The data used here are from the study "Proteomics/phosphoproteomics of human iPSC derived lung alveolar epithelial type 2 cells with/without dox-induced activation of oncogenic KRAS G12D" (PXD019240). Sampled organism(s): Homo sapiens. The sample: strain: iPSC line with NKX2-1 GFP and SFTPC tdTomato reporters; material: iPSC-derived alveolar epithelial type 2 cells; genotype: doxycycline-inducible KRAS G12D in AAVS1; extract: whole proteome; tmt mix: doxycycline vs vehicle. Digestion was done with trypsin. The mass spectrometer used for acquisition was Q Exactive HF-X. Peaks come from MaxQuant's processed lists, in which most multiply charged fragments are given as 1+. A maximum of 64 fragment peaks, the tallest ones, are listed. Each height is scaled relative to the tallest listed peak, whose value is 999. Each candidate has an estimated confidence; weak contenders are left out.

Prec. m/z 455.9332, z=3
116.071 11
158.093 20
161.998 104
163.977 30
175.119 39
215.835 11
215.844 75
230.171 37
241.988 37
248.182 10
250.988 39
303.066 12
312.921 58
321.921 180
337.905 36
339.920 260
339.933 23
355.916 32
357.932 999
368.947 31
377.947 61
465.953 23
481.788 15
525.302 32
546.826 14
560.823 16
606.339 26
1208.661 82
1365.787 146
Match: [+229.1629]-SK[+229.1629]SNSSAAR [0.90]
Modified residues: a TMT 6/10/11-plex tag on the N-terminus and a TMT 6/10/11-plex tag on K2 | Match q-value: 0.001 | Protein match: B-cell CLL/lymphoma 7 protein family member B (BCL7B, Q9BQE9) | Location: 60-68 | Observed mass: 1364.778 Da
Peak annotations: 1365.787 (p) | 175.119 (y1) | 230.171 (cleaved tag) | 525.302 (b6++) | 158.093 (y1-NH3) | 560.823 (b7++) | 481.788 (b5++)